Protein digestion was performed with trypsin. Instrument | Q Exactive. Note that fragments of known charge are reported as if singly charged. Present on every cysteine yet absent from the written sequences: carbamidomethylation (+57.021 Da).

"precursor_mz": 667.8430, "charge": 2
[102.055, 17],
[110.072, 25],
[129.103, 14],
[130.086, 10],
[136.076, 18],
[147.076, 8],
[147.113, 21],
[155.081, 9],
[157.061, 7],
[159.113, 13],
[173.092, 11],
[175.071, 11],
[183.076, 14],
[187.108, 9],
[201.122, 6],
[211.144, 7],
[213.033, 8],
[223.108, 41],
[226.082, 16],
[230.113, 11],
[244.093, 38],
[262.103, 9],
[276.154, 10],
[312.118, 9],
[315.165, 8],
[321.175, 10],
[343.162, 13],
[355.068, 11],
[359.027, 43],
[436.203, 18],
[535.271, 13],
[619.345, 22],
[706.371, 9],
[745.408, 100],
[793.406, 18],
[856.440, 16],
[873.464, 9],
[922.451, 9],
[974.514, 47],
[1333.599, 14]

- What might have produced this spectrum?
  1. SSSVTQPLVDSSK - almost certain, 99%

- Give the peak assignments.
  745.408 y7 | 974.514 y9 | 244.093 b3-H2O | 147.113 y1 | 436.203 y4 | 856.440 y8-NH3 | 129.103 y1-H2O | 159.113 internal-SV-CO | 343.162 b4-H2O | 535.271 y5 | 175.071 b2 | 230.113 internal-TQ | 321.175 y3 | 130.086 y1-NH3 | 262.103 b3 | 187.108 internal-SV | 873.464 y8 | 147.076 a2 | 157.061 b2-H2O | 211.144 internal-PL | 201.122 internal-VT

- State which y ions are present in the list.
  y1, y3, y4, y5, y7, y8 and y9.

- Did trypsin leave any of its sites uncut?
  No missed sites.

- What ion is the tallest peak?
  m/z: 745.408 | Ion: y7 | Description: the last 7 residues (PLVDSSK), charge 1+